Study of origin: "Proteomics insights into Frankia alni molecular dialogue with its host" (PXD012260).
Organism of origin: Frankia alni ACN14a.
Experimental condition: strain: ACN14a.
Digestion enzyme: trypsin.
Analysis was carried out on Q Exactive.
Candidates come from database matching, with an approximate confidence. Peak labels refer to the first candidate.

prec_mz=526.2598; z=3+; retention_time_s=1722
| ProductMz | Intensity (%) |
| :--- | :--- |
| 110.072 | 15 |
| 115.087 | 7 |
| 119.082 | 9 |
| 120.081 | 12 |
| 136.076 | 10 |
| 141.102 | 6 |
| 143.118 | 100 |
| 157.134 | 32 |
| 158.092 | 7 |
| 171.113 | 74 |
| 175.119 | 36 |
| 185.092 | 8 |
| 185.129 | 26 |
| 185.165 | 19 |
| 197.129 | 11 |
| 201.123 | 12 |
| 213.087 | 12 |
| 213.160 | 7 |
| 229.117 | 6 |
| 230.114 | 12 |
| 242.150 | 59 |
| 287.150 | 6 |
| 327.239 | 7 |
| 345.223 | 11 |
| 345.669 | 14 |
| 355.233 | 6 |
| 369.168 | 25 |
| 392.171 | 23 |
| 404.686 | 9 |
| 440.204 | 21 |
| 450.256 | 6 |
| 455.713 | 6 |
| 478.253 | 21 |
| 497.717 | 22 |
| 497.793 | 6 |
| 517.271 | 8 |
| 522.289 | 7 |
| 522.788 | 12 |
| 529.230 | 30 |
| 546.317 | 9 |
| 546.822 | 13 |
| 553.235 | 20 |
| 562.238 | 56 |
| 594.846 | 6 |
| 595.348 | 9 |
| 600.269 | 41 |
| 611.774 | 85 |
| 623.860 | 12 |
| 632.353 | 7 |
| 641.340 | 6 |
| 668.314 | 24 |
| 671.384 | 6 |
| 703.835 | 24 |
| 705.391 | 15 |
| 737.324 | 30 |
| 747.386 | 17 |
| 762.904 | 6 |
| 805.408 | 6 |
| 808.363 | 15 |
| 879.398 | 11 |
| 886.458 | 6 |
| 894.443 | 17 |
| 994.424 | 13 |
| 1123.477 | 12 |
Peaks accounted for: imm H at 110.072 | a2 at 143.118 | int LA-CO at 157.134 | y1-NH3 at 158.092 | b2 at 171.113 | y1 at 175.119 | int LA at 185.129 | int LV-CO at 185.165 | int VE-CO at 201.123 | int LV at 213.160 | int VE at 229.117 | b3 at 242.150 | a4 at 327.239 | b4 at 355.233 | y6 2+ at 369.168 | y3 at 392.171 | y7 2+ at 404.686 | y8 2+ at 440.204 | y9 2+ at 497.717 | y4 at 529.230 | y10-H2O 2+ at 553.235 | y10 2+ at 562.238 | y5 at 600.269 | y11 2+ at 611.774 | y12 2+ at 668.314 | y13 2+ at 703.835 | y6 at 737.324 | y7 at 808.363 | y8 at 879.398 | y9 at 994.424 | y10 at 1123.477
Sequence: GLALVEDAAHAHGC[+57.0215]R (0.99)
PTMs: carbamidomethylation on C14; Calculated mass: 1575.7576 Da; Precursor mass error: -0.0 ppm; Neutral mass: 1575.758 Da; Residues whose order the peaks leave open: G1-L2, G13-C14